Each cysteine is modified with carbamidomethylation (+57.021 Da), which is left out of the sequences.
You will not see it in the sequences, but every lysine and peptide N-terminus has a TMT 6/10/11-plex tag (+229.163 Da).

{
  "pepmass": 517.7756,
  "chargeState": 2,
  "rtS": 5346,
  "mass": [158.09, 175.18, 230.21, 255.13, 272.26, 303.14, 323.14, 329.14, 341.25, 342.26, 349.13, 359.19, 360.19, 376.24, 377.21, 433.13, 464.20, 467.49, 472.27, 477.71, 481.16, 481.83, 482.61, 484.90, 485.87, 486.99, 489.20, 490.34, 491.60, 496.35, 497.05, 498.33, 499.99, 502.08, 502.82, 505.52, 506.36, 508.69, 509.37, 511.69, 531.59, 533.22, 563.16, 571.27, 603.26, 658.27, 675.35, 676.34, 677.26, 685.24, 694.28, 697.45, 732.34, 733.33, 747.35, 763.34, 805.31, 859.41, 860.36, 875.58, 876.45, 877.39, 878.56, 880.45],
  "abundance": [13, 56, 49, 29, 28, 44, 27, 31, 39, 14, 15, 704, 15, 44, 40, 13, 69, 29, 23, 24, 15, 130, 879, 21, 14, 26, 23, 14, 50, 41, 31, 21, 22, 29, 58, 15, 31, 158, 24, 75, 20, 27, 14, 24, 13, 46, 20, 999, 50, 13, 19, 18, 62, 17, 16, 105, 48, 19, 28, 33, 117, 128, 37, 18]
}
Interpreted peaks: 175.18: y1 +R, 272.26: y2 +P, 359.19: y3 +S, 571.27: y5 +PD, 377.21: b1 +F, 464.20: b2 +S, 676.34: b4 +PD, 763.34: b5 +S, 860.36: b6 +P, 255.13: y2-NH3, 341.25: y3-H2O, 533.22: a3, 508.69: prec-H2O++, 360.19: y3 isotope, 677.26: b4 isotope
Proposed peptide: FSPDSPR, probability 90%
Modified residues: only the fixed ones
Molecular formula: C43[13C]4H72N11[15N]O14
Theoretical neutral mass: 1033.5395 Da
Mass error: -2.8 ppm
Explained intensity: 49%
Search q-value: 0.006
Stretches of unproven order: P3-D4

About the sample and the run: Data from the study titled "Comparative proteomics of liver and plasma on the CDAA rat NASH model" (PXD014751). The sample analysed here came from Rattus norvegicus. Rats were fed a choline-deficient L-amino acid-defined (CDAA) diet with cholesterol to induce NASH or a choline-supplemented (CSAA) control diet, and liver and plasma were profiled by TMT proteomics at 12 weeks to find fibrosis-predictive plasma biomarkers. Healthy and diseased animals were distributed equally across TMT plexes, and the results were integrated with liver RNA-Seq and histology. Experimental condition: strain: Han Wistar (RjHan:WI); time: 12 weeks on diet; diet: CDAA and CSAA animals mixed in one TMT plex. The peptides come from proteins digested with trypsin. MS2 spectra: CID, acquired on Orbitrap Fusion Lumos. Fragments were measured at unit resolution, so match them within 0.5 m/z.